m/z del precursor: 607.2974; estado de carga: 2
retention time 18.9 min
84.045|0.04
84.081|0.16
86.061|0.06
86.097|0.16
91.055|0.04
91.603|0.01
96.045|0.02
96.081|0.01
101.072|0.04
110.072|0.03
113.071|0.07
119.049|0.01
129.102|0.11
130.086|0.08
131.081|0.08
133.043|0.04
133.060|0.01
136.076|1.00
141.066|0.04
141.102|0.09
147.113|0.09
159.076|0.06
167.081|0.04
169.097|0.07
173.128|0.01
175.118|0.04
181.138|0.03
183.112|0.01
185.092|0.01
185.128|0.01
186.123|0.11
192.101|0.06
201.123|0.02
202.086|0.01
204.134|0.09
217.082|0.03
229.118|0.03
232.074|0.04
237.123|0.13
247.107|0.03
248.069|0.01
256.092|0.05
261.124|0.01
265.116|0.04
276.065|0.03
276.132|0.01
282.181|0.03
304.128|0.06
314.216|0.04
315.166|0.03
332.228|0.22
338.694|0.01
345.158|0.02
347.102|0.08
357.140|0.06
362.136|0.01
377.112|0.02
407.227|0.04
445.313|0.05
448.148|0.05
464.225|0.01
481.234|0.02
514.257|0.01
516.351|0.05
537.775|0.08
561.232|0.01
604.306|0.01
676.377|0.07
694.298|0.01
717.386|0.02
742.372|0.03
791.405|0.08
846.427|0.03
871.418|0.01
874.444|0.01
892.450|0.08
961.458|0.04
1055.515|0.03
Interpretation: GTYTDC[Carbamidomethyl]AIK[Carbamidomethyl]K
Assignment confidence: 0.75
Not ruled out: none in contention
Observed mass: 1212.580 Da
Ions assigned:
136.076	imm. Y
332.228	y2
86.097	imm. L/I
84.081	imm. K-NH3
237.123	int(TY-CO)
129.102	y1-H2O
147.113	y1
791.405	y6
892.450	y7
131.081	a2
130.086	y1-NH3
347.102	int(DC[Carbamidomethyl]A)
676.377	y5
159.076	b2
304.128	b3-H2O
516.351	y4
448.148	int(TDC[Carbamidomethyl]A)
445.313	y3
314.216	y2-H2O
265.116	int(TY)
133.043	imm. C(cam)
232.074	int(C[Carbamidomethyl]A)
141.066	b2-H2O
247.107	int(TY-H2O)
217.082	int(TD)
1055.515	y8
276.065	int(DC[Carbamidomethyl])
345.158	int(C[Carbamidomethyl]AI)
377.112	int(TDC[Carbamidomethyl])
338.694	y5^2+
874.444	y7-H2O
248.069	int(DC[Carbamidomethyl]-CO)
185.128	int(AI)

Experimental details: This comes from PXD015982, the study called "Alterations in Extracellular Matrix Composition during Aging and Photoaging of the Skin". The biological source of the sample is Homo sapiens. The study examines how intrinsic aging and photoaging change the proteomic composition of the human dermal extracellular matrix. Skin from six donors in two groups (likely young and aged) was sampled at the hip, the inner arm (sun-protected) and the forearm (sun-exposed). Each sample was split into sequential cellular, soluble ECM and insoluble ECM fractions, which were analysed separately. The proteins underwent trypsin digestion. Measured on LTQ Orbitrap Velos.